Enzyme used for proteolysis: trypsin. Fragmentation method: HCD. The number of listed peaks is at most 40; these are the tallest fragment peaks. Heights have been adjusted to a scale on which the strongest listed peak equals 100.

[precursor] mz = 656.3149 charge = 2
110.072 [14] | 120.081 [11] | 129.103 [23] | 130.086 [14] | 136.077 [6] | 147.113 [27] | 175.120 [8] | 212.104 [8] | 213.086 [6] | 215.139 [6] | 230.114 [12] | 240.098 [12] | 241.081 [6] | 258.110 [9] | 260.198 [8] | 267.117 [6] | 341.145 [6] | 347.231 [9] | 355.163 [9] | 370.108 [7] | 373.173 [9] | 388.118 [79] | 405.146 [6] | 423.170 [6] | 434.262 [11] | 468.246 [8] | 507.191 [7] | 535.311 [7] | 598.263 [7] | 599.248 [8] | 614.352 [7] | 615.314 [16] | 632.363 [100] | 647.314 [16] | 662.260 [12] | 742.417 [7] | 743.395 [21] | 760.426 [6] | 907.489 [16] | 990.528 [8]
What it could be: {"QEM[Oxidation]FQPTSSIK": "99%"}
Chemical formula: C56H90N14O20S
Error: -1.8 ppm
Matched intensity: 80%
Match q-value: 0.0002
Precursor neutral mass: 1310.615 Da
Stretches of unproven order: Q1-E2
Peak assignments:
| m/z | ion |
|---|---|
| 632.36 | y6 |
| 388.12 | b3-NH3 |
| 147.11 | y1 |
| 129.10 | y1-H2O |
| 743.40 | y7-NH3 |
| 647.31 | p-H2O++ |
| 907.49 | y8 |
| 130.09 | y1-NH3 |
| 230.11 | a2 |
| 240.10 | b2-H2O |
| 662.26 | b5-H2O |
| 120.08 | imm(F) |
| 434.26 | y4 |
| 347.23 | y3 |
| 258.11 | b2 |
| 373.17 | int PTSS |
| 990.53 | y9-CH4SO |
| 260.20 | y2 |
| 614.35 | y6-H2O |
| 535.31 | y5 |
| 742.42 | y7-H2O |
| 760.43 | y7 |
| 423.17 | int M[Oxidation]FQ |
| 405.15 | b3 |
| 341.15 | b3-CH4SO |
| 241.08 | b2-NH3 |